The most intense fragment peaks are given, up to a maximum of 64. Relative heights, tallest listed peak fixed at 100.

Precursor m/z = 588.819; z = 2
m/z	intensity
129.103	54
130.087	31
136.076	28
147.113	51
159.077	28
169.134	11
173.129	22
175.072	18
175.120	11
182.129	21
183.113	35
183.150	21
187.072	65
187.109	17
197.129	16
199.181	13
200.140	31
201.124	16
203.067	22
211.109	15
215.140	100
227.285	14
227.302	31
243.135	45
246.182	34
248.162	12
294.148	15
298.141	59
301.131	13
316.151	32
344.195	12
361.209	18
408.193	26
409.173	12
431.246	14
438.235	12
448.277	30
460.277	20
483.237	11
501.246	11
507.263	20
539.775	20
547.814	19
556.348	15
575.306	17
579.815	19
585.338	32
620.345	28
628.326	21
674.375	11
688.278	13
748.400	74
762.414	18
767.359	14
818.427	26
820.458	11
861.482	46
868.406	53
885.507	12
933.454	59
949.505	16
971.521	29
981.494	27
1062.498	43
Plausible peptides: {"QVESILVNM[Oxidation]K": 0.99}
Molecular formula: C50H89N13O17S
Calculated mass: 1175.6220 Da
Intensity explained: 21%
Order taken from the database: Q1-V2, S4-I5
Labelled peaks:
129.10  y1-H2O
130.09  y1-NH3
147.11  y1
200.14  a2
211.11  b2-NH3
294.15  y2
344.20  y3-CH4SO
408.19  y3
507.26  y4
556.35  y5-CH4SO
579.82  p-H2O++
620.35  y5
820.46  y7
885.51  y8-CH4SO
949.51  y8

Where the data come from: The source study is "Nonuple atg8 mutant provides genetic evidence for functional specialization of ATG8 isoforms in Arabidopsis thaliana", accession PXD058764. The biological source of the sample is Arabidopsis thaliana. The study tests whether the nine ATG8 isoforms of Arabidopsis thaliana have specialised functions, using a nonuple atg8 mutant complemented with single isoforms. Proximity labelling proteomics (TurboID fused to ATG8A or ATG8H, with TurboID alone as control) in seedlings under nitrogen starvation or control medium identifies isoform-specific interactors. Recorded for this sample: strain: Col-0; material: seedlings, 7-day-old; extract: streptavidin pull-down of biotinylated proteins, on-bead trypsin digest. The enzyme used for digestion was trypsin. The instrument in this experiment was Orbitrap Exploris 480; ions were fragmented by HCD.